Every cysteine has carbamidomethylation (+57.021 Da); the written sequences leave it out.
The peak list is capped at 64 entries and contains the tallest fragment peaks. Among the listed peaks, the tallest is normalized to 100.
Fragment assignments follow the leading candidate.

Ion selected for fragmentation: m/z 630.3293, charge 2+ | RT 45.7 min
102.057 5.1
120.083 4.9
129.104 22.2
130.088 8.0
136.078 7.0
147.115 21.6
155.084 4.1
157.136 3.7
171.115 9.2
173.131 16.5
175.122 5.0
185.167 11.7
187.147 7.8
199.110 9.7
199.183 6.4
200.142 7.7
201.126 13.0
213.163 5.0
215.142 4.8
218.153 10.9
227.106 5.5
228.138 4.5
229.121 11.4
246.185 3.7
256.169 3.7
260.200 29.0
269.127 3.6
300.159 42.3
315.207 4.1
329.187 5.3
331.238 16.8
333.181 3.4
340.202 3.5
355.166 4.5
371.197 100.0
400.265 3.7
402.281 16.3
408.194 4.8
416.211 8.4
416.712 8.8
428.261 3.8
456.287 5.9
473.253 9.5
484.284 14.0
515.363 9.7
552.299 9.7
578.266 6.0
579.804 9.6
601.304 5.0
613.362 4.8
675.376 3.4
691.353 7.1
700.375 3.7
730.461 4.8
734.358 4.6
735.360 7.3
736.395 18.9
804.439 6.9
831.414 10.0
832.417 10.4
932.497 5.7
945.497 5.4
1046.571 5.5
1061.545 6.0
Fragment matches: 102.06 is E immonium | 129.10 is y1-18 | 130.09 is y1-17 | 147.12 is y1 | 171.12 is a2 | 199.11 is b2 | 200.14 is y2-18 | 201.13 is y2-17 | 218.15 is y2 | 300.16 is a3 | 333.18 is y3 | 355.17 is internal-PEQ | 371.20 is internal-EQL | 484.28 is internal-EQLL | 578.27 is y5 | 579.80 is y10(2+) | 691.35 is y6 | 804.44 is y7 | 932.50 is y8 | 1061.55 is y9
Best match: TPEQLLNMDAK (99%)
Chemical formula: C53H90N14O19S
Calculated mass: 1258.6227 Da
Bond coverage: 9 of 10
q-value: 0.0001
Observed mass: 1258.644 Da
Residues whose order the peaks leave open: N7-M8

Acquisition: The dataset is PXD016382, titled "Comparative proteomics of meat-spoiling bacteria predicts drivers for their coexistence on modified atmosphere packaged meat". Experimental condition: material: bacterial cells; medium: meat simulation medium; time: exponential growth phase. Enzyme used for proteolysis: trypsin. Instrument = Q Exactive HF-X; fragmentation = HCD.